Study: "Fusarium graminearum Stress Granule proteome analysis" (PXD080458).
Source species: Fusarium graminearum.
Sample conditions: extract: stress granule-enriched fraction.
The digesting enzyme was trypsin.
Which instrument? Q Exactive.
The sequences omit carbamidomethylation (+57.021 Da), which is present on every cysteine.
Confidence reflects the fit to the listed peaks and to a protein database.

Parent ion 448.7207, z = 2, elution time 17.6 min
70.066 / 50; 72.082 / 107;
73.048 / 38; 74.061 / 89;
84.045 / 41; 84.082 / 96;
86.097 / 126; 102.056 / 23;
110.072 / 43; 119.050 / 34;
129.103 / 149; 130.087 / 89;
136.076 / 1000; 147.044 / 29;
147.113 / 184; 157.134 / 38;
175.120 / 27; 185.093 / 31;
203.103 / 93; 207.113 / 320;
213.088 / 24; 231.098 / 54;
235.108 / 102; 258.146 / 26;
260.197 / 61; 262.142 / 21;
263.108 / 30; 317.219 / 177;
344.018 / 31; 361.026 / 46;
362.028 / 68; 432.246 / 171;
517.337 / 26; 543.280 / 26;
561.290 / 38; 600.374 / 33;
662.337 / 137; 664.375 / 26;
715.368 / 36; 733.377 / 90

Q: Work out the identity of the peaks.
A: 147.11 is y1 +K, 260.20 is y2 +L, 317.22 is y3 +G, 432.25 is y4 +N(deam), 561.29 is y5 +E, 662.34 is y6 +T, 733.38 is y7 +A, 235.11 is b2 +YA, 129.10 is y1-H2O, 130.09 is y1-NH3, 543.28 is y5-H2O, 715.37 is y7-H2O, 207.11 is a2, 203.10 is int. TE-CO, 213.09 is int. TE-H2O, 231.10 is int. TE, 74.06 is imm. T, 84.05 is imm. E-H2O, 84.08 is imm. K-NH3, 86.10 is imm. L/I, 102.06 is imm. E, 136.08 is imm. Y

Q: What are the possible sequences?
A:
  YATEN(deam)GLK (secure, 99%)

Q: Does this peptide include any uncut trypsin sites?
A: The peptide contains none.

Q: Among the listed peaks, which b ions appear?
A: b2.

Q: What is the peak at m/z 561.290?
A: The signal at m/z 561.290 corresponds to y5, namely the last 5 residues (ENGLK), charge 1+.